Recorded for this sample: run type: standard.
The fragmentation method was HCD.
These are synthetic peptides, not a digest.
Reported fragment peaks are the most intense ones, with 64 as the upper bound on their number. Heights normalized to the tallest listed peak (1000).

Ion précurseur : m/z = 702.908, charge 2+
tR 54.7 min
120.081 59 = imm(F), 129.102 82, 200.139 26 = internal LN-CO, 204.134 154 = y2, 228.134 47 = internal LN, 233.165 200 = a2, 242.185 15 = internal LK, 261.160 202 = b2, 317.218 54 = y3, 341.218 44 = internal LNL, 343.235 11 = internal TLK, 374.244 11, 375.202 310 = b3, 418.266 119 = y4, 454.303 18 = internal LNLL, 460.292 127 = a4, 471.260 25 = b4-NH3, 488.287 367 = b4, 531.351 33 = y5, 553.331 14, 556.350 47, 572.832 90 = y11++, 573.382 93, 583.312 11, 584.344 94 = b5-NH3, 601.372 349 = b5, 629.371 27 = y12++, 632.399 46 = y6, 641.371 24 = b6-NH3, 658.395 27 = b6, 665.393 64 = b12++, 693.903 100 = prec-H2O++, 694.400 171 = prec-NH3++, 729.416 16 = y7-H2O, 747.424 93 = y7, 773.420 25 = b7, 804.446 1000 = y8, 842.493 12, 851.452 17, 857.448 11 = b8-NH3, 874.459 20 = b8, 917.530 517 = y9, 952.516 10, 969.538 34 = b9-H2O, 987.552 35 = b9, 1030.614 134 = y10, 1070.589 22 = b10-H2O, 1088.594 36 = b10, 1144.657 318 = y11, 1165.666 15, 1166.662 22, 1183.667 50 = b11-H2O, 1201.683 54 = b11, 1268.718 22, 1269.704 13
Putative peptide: FLNLLGDTITLKG (very strong)
Modified residues: none | Molecular formula: C65H109N15O19 | Calculated monoisotopic mass: 1403.8024 Da | Explained intensity: 93% | Precursor neutral mass: 1403.801 Da